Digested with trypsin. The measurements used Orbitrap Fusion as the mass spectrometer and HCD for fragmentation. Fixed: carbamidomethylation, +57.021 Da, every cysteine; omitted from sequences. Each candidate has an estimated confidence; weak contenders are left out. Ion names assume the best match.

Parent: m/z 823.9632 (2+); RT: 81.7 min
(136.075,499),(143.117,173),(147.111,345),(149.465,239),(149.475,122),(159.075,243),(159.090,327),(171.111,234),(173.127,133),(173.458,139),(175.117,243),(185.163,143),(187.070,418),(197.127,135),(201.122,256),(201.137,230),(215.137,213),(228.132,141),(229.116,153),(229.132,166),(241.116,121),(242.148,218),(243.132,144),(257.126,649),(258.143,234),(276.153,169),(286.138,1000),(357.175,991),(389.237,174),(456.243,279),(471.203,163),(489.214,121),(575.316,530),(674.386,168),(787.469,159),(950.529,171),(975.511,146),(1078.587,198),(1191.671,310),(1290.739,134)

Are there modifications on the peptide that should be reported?
No modification to report.

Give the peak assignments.
  136.08 Imm-Y
  143.12 AV-28 internal
  147.11 y1
  159.08 a2
  159.09 Imm-W
  171.11 AV internal
  187.07 b2
  215.14 LE-28 internal
  242.15 IQ internal
  243.13 LE internal
  258.14 a3
  276.15 y2
  286.14 b3
  357.18 b4
  389.24 y3
  456.24 b5
  575.32 y4
  674.39 y5
  787.47 y6
  950.53 y7
  1078.59 y8
  1191.67 y9
  1290.74 y10

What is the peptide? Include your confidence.
DAVAVIQYLVWLEK - 0.99

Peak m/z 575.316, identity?
m/z 575.316 is y4: the last 4 residues (WLEK), charge 1+.

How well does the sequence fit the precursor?
Against the calculated m/z of 823.9612, the error is +2.4 ppm.

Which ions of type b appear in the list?
b2, b3, b4 and b5.

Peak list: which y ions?
y1, y2, y3, y4, y5, y6, y7, y8, y9 and y10.